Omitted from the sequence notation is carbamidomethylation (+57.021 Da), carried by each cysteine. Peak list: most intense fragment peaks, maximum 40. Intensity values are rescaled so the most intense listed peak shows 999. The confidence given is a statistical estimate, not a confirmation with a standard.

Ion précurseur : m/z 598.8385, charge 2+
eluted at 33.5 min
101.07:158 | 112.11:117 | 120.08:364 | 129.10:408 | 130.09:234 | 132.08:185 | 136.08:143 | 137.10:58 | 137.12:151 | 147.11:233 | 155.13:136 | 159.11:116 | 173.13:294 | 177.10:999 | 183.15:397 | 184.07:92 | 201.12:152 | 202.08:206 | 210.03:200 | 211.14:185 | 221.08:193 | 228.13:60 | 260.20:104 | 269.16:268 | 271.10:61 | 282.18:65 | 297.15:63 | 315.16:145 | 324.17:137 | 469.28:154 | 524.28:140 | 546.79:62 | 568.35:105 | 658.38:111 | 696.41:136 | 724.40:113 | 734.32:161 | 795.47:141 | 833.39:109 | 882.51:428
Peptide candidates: {"GGSISVQVNSIK[Label:13C(6)15N(2)]": "99%"}
Modifications: a heavy SILAC label on K12
Mass error: -2.3 ppm
Explained intensity: 25%
Cleavages seen: 7 of 11
Protein match: Nucleolar and coiled-body phosphoprotein 1 (NOLC1, Q14978)
Taxon: Homo sapiens
Explained peaks:
101.07:158 Imm-Q | 112.11:117 none | 120.08:364 none | 129.10:408 none | 130.09:234 none | 132.08:185 none | 136.08:143 none | 137.10:58 none | 137.12:151 y1-18 | 147.11:233 none | 155.13:136 y1 | 159.11:116 none | 173.13:294 none | 177.10:999 none | 183.15:397 none | 184.07:92 b3-18 | 201.12:152 none | 202.08:206 b3 | 210.03:200 none | 211.14:185 none | 221.08:193 none | 228.13:60 none | 260.20:104 none | 269.16:268 none | 271.10:61 none | 282.18:65 none | 297.15:63 b4-18 | 315.16:145 b4 | 324.17:137 none | 469.28:154 y4 | 524.28:140 none | 546.79:62 none | 568.35:105 y5 | 658.38:111 none | 696.41:136 y6 | 724.40:113 none | 734.32:161 none | 795.47:141 y7 | 833.39:109 none | 882.51:428 y8

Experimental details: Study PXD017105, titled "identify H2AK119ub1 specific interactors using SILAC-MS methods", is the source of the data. Derived from Homo sapiens. Experimental condition: strain: HEK293T; material: nuclear extract pull-down; extract: mononucleosome pull-down, in-gel digest; bait: H2AK119ub1 mononucleosome and unmodified H2A mononucleosome mixed. Enzymatic digestion was performed using trypsin. Spectra from Q Exactive, fragmentation method HCD.